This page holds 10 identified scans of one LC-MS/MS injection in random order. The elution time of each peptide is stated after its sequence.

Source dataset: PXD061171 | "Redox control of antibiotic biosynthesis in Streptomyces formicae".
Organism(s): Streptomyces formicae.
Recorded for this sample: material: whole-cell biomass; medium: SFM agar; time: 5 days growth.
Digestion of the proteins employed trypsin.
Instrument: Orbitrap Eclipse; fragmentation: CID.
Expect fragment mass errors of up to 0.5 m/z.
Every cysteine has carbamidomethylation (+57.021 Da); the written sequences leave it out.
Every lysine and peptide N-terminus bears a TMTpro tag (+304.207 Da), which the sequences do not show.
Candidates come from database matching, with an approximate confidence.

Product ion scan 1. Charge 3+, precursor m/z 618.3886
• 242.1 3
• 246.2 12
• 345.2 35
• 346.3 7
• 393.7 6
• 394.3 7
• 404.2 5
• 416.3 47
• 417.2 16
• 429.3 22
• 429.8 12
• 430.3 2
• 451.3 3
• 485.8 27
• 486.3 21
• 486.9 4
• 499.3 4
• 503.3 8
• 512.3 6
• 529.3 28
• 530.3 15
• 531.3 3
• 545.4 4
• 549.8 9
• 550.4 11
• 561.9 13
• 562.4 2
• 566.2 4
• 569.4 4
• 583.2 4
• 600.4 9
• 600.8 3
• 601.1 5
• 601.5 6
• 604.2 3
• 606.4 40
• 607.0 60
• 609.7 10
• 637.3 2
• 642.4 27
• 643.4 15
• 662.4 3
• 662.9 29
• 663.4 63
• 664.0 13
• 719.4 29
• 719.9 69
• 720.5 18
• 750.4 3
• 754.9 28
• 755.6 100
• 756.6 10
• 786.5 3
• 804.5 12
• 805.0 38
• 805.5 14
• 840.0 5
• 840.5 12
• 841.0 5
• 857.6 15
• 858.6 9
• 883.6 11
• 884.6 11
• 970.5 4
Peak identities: 246.2 -> y2, 345.2 -> y3, 404.2 -> b1, 416.3 -> y4, 417.2 -> y4 isotope, 485.8 -> b7 2+, 512.3 -> y5-NH3, 529.3 -> y5, 549.8 -> b8 2+, 606.4 -> b9 2+, 642.4 -> y6, 643.4 -> y6 isotope, 662.9 -> b10 2+, 719.9 -> b11 2+, 754.9 -> b12 2+, 755.6 -> y7, 756.6 -> y7 isotope, 786.5 -> b5, 804.5 -> b13 2+, 840.0 -> b14 2+, 857.6 -> b6, 858.6 -> b6 isotope, 883.6 -> y8, 970.5 -> b7
Putative peptide: VPDLGALQLLLAVAR
Match confidence: high
Elution time: 113.5 minutes

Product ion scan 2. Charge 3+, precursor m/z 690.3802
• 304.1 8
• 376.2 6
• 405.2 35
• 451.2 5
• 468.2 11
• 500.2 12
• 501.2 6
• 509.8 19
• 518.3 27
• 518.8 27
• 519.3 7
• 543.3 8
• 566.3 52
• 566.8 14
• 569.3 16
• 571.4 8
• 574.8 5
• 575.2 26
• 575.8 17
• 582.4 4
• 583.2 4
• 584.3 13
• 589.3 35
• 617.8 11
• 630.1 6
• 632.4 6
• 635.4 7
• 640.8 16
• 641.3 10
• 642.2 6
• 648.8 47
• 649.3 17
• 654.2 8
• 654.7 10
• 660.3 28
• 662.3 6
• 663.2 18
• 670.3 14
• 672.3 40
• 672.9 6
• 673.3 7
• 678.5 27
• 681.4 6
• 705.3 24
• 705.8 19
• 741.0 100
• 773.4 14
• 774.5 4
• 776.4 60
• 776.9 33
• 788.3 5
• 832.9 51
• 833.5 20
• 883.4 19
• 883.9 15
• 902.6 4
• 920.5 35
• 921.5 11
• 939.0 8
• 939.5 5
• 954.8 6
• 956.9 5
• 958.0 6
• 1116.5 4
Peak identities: 304.1 -> y2, 376.2 -> b1, 405.2 -> y3, 500.2 -> y4-H2O, 518.3 -> y4, 518.8 -> b7 2+, 566.3 -> b8-H2O 2+, 571.4 -> y5-H2O, 575.2 -> b8 2+, 589.3 -> y5, 632.4 -> y11-H2O 2+, 641.3 -> y11 2+, 648.8 -> b9 2+, 660.3 -> y6, 705.3 -> b10 2+, 741.0 -> b11 2+, 773.4 -> y7, 774.5 -> y7 isotope, 776.4 -> b12 2+, 788.3 -> b5, 832.9 -> b13 2+, 883.4 -> b14 2+, 920.5 -> y8, 921.5 -> y8 isotope, 939.0 -> b15-H2O 2+
Putative peptide: APSEVM[+15.9949]TLFLAALTER
Match confidence: high
Elution time: 106.1 minutes

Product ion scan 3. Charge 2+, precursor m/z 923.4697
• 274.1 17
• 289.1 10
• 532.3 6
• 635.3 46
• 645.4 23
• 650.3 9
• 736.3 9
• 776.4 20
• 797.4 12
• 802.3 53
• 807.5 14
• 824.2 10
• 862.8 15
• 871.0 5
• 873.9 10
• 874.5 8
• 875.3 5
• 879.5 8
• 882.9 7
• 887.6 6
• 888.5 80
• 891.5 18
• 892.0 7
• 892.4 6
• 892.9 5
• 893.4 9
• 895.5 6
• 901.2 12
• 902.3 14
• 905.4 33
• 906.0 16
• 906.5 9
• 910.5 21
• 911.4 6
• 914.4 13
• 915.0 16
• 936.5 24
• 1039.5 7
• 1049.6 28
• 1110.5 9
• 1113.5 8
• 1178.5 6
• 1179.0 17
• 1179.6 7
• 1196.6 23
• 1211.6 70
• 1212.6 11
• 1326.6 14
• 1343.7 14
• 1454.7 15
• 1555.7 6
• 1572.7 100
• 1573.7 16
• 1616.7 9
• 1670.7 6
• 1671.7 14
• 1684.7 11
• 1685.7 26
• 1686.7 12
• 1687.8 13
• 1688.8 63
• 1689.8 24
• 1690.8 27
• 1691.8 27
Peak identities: 274.1 -> y2, 635.3 -> b3, 650.3 -> y5, 736.3 -> b4, 797.4 -> y6, 807.5 -> b5, 893.4 -> y7-NH3, 910.5 -> y7, 911.4 -> y7 isotope, 914.4 -> p-H2O 2+, 936.5 -> b6, 1039.5 -> y8, 1049.6 -> b7, 1110.5 -> y9, 1178.5 -> b8-H2O, 1179.6 -> b8-NH3, 1196.6 -> b8, 1211.6 -> y10, 1212.6 -> y10 isotope, 1326.6 -> y11, 1343.7 -> b9, 1454.7 -> y12, 1555.7 -> b11-NH3, 1572.7 -> b11, 1573.7 -> b11 isotope, 1671.7 -> b12
Putative peptide: SQDTAELFFNDVR
Match confidence: high
Elution time: 81.1 minutes

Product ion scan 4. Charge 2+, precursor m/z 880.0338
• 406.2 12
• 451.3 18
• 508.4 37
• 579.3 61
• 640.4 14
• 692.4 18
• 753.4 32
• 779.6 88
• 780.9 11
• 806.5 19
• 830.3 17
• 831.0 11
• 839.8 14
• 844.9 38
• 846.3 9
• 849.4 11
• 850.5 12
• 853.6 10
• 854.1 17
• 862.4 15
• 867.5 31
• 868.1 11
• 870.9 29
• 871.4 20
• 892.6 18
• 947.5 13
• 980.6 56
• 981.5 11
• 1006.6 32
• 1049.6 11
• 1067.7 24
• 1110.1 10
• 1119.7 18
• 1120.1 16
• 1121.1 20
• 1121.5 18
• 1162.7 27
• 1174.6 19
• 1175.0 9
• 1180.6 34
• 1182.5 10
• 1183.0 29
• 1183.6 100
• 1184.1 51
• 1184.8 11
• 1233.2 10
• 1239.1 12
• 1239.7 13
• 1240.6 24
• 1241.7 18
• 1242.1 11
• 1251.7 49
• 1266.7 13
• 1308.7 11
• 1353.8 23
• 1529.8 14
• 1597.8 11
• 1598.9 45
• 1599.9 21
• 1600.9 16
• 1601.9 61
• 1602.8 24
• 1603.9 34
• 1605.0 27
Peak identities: 406.2 -> b1, 451.3 -> y1, 508.4 -> y2, 579.3 -> y3, 640.4 -> b3, 692.4 -> y4, 753.4 -> b4, 779.6 -> y5, 849.4 -> b5-H2O, 850.5 -> b5-NH3, 867.5 -> b5, 870.9 -> p-H2O 2+, 892.6 -> y6, 980.6 -> b6, 981.5 -> b6 isotope, 1006.6 -> y7, 1049.6 -> b7-H2O, 1067.7 -> b7, 1119.7 -> y8, 1162.7 -> b8-H2O, 1180.6 -> b8, 1251.7 -> b9, 1266.7 -> y9, 1308.7 -> b10, 1353.8 -> y10
Putative peptide: TSFLNISIAGK
Match confidence: high
Elution time: 86.2 minutes

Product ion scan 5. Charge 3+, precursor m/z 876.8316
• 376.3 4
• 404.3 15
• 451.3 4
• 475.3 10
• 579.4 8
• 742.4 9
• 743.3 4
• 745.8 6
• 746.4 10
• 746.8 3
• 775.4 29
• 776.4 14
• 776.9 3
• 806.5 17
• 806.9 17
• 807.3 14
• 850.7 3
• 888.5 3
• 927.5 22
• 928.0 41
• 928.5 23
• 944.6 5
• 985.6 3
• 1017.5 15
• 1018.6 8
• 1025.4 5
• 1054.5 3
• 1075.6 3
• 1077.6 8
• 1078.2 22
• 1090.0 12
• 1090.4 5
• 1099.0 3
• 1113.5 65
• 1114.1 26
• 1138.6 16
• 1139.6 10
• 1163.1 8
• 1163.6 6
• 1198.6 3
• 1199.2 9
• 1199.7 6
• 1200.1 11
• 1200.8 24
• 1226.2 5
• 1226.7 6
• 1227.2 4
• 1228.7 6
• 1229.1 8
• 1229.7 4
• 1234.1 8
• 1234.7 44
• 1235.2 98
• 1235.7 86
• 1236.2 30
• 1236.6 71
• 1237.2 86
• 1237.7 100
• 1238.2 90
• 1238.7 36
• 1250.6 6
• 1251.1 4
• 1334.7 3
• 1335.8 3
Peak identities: 376.3 -> a1, 404.3 -> b1, 451.3 -> y1, 475.3 -> b2, 579.4 -> y3, 742.4 -> y4, 743.3 -> y4 isotope, 746.4 -> b11 2+, 775.4 -> b5, 776.4 -> b5 isotope, 806.9 -> y11 2+, 888.5 -> b6, 928.0 -> y13 2+, 1017.5 -> b7, 1018.6 -> b7 isotope, 1025.4 -> b15 2+, 1077.6 -> y16 2+, 1090.0 -> b17 2+, 1113.5 -> y17 2+, 1138.6 -> y7, 1139.6 -> y7 isotope, 1334.7 -> b10, 1335.8 -> b10 isotope
Putative peptide: VAGQDLEGFLRPWLYGAK
Match confidence: high
Elution time: 101.2 minutes

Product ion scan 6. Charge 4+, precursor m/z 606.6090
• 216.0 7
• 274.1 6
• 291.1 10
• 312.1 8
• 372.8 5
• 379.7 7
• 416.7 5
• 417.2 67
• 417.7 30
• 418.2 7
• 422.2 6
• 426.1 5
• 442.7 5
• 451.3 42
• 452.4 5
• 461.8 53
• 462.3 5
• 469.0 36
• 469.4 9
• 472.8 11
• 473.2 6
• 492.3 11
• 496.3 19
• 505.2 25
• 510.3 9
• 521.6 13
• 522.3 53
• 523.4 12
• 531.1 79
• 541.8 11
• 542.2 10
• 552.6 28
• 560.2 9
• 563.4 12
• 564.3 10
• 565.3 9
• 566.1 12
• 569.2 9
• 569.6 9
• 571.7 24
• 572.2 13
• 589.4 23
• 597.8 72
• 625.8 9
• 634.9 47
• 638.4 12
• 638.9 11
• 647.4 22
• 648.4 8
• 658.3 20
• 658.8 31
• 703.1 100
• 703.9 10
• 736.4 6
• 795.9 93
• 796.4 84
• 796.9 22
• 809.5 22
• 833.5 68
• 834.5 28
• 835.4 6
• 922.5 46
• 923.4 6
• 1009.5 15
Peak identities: 417.2 -> y5 2+, 451.3 -> y1, 452.4 -> y1 isotope, 505.2 -> y2-NH3, 510.3 -> y6 2+, 522.3 -> y2, 523.4 -> y2 isotope, 638.4 -> b7 2+, 647.4 -> b4, 648.4 -> b4 isotope, 703.1 -> b8 2+, 736.4 -> y4, 795.9 -> b9 2+, 833.5 -> y5, 834.5 -> y5 isotope
Putative peptide: VDGAPVKEWPDVAK
Match confidence: high
Elution time: 73.2 minutes

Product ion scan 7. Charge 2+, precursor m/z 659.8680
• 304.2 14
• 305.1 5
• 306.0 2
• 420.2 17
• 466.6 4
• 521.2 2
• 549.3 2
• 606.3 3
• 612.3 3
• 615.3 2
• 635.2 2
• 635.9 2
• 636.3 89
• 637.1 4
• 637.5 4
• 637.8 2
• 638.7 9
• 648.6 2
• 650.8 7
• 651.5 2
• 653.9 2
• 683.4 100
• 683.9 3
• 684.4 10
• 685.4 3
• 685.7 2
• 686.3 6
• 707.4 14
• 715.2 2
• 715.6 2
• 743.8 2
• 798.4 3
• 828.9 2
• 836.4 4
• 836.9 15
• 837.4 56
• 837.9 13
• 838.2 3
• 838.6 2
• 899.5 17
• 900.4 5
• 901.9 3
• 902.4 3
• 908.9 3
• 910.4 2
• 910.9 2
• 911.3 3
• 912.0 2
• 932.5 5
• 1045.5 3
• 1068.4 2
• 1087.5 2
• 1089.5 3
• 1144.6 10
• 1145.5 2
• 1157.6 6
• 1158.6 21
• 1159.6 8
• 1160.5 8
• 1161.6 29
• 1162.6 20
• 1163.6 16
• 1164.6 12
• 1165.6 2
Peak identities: 420.2 -> b1, 521.2 -> b2, 612.3 -> y5, 636.3 -> b3, 650.8 -> p-H2O 2+, 683.4 -> y6, 707.4 -> b4, 798.4 -> y7, 899.5 -> y8, 900.4 -> y8 isotope, 932.5 -> b6, 1045.5 -> b7, 1144.6 -> b8, 1145.5 -> b8 isotope
Putative peptide: DTDAPQLVR
Match confidence: high
Elution time: 49.4 minutes

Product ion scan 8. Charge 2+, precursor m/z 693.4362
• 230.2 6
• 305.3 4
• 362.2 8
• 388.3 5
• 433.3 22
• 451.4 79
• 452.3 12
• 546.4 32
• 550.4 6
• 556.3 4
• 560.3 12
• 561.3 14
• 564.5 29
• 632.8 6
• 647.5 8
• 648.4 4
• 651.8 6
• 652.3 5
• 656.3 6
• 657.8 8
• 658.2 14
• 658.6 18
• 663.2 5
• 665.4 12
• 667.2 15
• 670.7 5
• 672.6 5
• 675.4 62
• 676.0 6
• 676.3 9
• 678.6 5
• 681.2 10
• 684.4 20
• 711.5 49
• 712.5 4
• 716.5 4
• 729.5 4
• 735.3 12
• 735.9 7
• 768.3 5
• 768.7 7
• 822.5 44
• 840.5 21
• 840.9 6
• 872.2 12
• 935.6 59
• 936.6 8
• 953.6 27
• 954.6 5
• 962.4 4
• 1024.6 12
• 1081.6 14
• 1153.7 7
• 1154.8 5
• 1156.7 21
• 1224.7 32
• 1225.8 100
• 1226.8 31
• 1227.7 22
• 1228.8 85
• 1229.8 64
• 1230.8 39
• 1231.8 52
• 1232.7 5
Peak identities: 362.2 -> b1, 433.3 -> b2 or y1-H2O, 451.4 -> y1, 452.3 -> y1 isotope, 546.4 -> b3, 564.5 -> y2, 647.5 -> a4, 675.4 -> b4, 684.4 -> p-H2O 2+, 711.5 -> y3, 712.5 -> y3 isotope, 822.5 -> b5, 840.5 -> y4, 935.6 -> b6, 953.6 -> y5, 954.6 -> y5 isotope, 1024.6 -> y6
Putative peptide: GALEFIK
Match confidence: high
Elution time: 80.7 minutes

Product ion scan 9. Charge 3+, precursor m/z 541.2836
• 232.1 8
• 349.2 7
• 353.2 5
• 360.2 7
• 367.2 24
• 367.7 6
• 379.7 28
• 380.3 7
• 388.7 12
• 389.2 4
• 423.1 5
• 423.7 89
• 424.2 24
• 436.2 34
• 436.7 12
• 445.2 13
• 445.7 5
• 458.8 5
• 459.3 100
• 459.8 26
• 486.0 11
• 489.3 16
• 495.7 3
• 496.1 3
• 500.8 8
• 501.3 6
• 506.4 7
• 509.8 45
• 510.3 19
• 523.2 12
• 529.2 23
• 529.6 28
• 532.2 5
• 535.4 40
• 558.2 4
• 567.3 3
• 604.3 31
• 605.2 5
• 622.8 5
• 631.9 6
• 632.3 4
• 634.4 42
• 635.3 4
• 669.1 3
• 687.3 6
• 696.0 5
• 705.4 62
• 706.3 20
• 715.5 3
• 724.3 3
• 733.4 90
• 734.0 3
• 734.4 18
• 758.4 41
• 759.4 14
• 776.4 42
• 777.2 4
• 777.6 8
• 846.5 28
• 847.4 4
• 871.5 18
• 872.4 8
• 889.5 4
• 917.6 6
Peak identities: 232.1 -> y2, 353.2 -> y6 2+, 360.2 -> y3, 379.7 -> y7-H2O 2+, 388.7 -> y7 2+, 445.2 -> y8 2+, 459.3 -> b6 2+, 486.0 -> y9-H2O 2+, 489.3 -> y4, 509.8 -> b7 2+, 535.4 -> p-H2O 3+, 604.3 -> y5, 605.2 -> y5 isotope, 631.9 -> b9 2+, 634.4 -> b3, 635.3 -> b3 isotope, 696.0 -> b10 2+, 705.4 -> y6, 706.3 -> y6 isotope, 733.4 -> b4, 776.4 -> y7, 777.2 -> y7 isotope, 846.5 -> b5, 847.4 -> b5 isotope, 871.5 -> y8-H2O, 889.5 -> y8, 917.6 -> b6
Putative peptide: EAEVLATDEQGR
Match confidence: high
Elution time: 53.0 minutes

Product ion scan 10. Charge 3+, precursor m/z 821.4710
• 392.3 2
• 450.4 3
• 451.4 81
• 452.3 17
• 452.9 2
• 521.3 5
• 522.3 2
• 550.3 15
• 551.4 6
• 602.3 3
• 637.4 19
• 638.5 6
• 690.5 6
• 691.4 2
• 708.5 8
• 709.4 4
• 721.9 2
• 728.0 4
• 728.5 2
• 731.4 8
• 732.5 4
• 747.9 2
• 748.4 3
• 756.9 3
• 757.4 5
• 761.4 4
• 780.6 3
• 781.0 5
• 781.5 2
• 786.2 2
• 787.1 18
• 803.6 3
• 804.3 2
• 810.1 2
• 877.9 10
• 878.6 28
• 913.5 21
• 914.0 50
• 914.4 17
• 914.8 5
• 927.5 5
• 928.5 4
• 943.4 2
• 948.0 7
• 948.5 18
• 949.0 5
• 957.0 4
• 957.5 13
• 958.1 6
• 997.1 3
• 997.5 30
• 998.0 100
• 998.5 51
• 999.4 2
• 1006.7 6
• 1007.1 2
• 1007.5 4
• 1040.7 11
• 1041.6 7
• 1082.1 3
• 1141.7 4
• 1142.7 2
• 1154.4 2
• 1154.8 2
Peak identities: 392.3 -> b1, 451.4 -> y1, 452.3 -> y1 isotope, 521.3 -> b2, 522.3 -> b2 isotope, 550.3 -> y2, 551.4 -> y2 isotope, 637.4 -> y3, 638.5 -> y3 isotope, 690.5 -> y4-H2O, 691.4 -> y4-H2O isotope, 708.5 -> y4, 709.4 -> y4 isotope, 731.4 -> b4, 732.5 -> b4 isotope, 803.6 -> y5-H2O, 877.9 -> b14 2+, 914.0 -> b15 2+, 927.5 -> b6, 928.5 -> b6 isotope, 957.5 -> b16 2+, 997.5 -> b17-H2O 2+, 1006.7 -> b17 2+, 1040.7 -> b7, 1041.6 -> b7 isotope, 1141.7 -> b8, 1142.7 -> b8 isotope
Putative peptide: SEPLPVITGQDAELASVK
Match confidence: high
Elution time: 82.5 minutes